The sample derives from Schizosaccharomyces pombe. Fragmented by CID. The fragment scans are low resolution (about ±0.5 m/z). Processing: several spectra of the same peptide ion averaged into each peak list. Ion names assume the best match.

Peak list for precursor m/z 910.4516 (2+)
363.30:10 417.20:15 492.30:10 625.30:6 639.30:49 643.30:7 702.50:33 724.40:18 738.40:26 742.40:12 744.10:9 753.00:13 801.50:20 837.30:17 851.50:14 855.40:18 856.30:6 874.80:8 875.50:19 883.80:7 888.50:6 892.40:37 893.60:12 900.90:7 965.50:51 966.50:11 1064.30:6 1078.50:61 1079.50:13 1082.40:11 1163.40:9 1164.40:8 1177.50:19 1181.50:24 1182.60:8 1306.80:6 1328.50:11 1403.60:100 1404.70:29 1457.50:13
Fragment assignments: 363.30 -> y3 | 417.20 -> b4 | 492.30 -> y4 | 625.30 -> b6-H2O | 639.30 -> y5 | 643.30 -> b6 | 702.50 -> y12(2+) | 724.40 -> b7-H2O | 738.40 -> y6 | 742.40 -> b7 | 744.10 -> y13-H2O(2+) | 753.00 -> y13(2+) | 801.50 -> y14-H2O(2+) | 837.30 -> b8-H2O | 851.50 -> y7 | 855.40 -> b8 | 856.30 -> b8 isotope | 874.80 -> y15(2+) | 965.50 -> y8 | 966.50 -> y8 isotope | 1064.30 -> b10-H2O | 1078.50 -> y9 | 1079.50 -> y9 isotope | 1082.40 -> b10 | 1163.40 -> b11-H2O | 1177.50 -> y10 | 1181.50 -> b11 | 1182.60 -> b11 isotope | 1306.80 -> y11 | 1328.50 -> b12 | 1403.60 -> y12 | 1404.70 -> y12 isotope | 1457.50 -> b13
Leading candidate: AEDTPEVLNLVFESEK
P(correct): 0.99
Monoisotopic mass: 1818.8887 Da | Intensity explained: 87% | Bonds covered: 12 of 15 | Species: Schizosaccharomyces pombe